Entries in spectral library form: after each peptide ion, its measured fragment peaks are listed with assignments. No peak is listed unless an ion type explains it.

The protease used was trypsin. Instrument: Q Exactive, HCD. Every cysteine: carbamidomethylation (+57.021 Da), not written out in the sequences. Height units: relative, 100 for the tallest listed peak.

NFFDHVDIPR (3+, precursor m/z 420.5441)
110.071 / 49 <imm H>
112.087 / 4 <imm R-NH3>
120.081 / 100 <imm F>
136.589 / 7 <y2++>
158.092 / 4 <y1-NH3>
175.119 / 33 <y1>
183.149 / 10 <int IP-CO>
209.139 / 9 <int HV-CO>
211.145 / 5 <int IP>
225.098 / 9 <int DH-CO>
234.123 / 35 <a2>
237.134 / 8 <int HV>
245.091 / 5 <b2-NH3>
253.093 / 40 <int DH>
254.161 / 3 <y2-H2O>
255.144 / 24 <y2-NH3>
272.171 / 72 <y2>
352.161 / 13 <int DHV>
368.229 / 3 <y3-NH3>
368.707 / 48 <y6++>
385.255 / 67 <y3>
400.159 / 17 <int FDH>
417.215 / 12 <y7-H2O++>
426.222 / 32 <y7++>
490.750 / 9 <y8-H2O++>
499.756 / 20 <y8++>
500.282 / 79 <y4>
573.293 / 4 <y9++>
599.349 / 53 <y5>
736.408 / 13 <y6>
851.435 / 7 <y7>
How sure: high, 99%

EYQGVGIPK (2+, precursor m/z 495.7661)
129.102 / 23 <y1-H2O>
130.086 / 7 <y1-NH3>
136.076 / 43 <imm Y>
147.113 / 17 <y1>
158.092 / 2 <int QG-CO>
186.087 / 3 <int QG>
214.118 / 4 <int GVG>
226.154 / 15 <y2-H2O>
244.165 / 100 <y2>
265.118 / 30 <a2>
275.102 / 10 <b2-H2O>
285.154 / 2 <int QGV>
292.128 / 6 <int YQ>
293.112 / 2 <b2>
327.201 / 3 <int GVGI>
342.177 / 3 <int QGVG>
357.248 / 2 <y3>
403.160 / 17 <b3-H2O>
414.270 / 12 <y4>
460.182 / 17 <b4-H2O>
513.336 / 3 <y5>
559.248 / 3 <b5-H2O>
570.359 / 16 <y6>
616.273 / 2 <b6-H2O>
681.391 / 8 <y7-NH3>
698.423 / 5 <y7>
How sure: high, 99%

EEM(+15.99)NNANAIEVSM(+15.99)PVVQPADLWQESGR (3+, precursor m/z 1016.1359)
169.098 / 4 <int PA>
169.133 / 39 <int PV-CO>
175.119 / 10 <y1>
197.128 / 35 <int PV>
217.063 / 7 <int SM(+15.99)-H2O>
228.134 / 6 <int VQ>
235.074 / 14 <int SM(+15.99)>
243.135 / 5 <int IE>
280.133 / 8 <y5-NH3++>
284.123 / 8 <int PAD>
296.196 / 15 <int PVV>
319.173 / 9 <y3>
388.116 / 8 <b3-H2O>
424.255 / 11 <int PVVQ>
431.192 / 6 <y4-NH3>
448.214 / 11 <y4>
576.269 / 10 <y5>
579.779 / 11 <y10++>
634.799 / 10 <y11-H2O++>
687.235 / 15 <b6-H2O>
762.353 / 18 <y6>
791.395 / 7 <y14++>
872.313 / 16 <b8-H2O>
873.304 / 16 <b8-NH3>
875.431 / 15 <y7>
890.326 / 12 <b8>
986.390 / 10 <b9-NH3>
990.455 / 9 <y8>
1003.404 / 6 <b9>
1061.489 / 5 <y9>
1132.439 / 7 <b10>
1141.529 / 7 <y10-NH3>
1158.549 / 100 <y10>
1231.515 / 6 <b11>
1268.599 / 5 <y11-H2O>
1269.601 / 21 <y11-NH3>
1286.609 / 22 <y11>
1385.691 / 23 <y12>
1581.795 / 28 <y14>
How sure: high, 99%

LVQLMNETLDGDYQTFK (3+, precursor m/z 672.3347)
120.081 / 13 <imm F>
129.102 / 14 <y1-H2O>
130.087 / 8 <y1-NH3>
136.076 / 100 <imm Y>
147.113 / 17 <y1>
185.164 / 24 <a2>
213.159 / 13 <b2>
294.179 / 8 <y2>
341.218 / 26 <b3>
373.189 / 5 <int QLM>
395.229 / 12 <y3>
454.301 / 8 <b4>
585.267 / 12 <y10-H2O++>
686.348 / 13 <y5>
699.390 / 5 <b6>
858.393 / 16 <y7>
912.450 / 5 <b8-NH3>
973.421 / 28 <y8>
1086.512 / 5 <y9>
How sure: high, 99%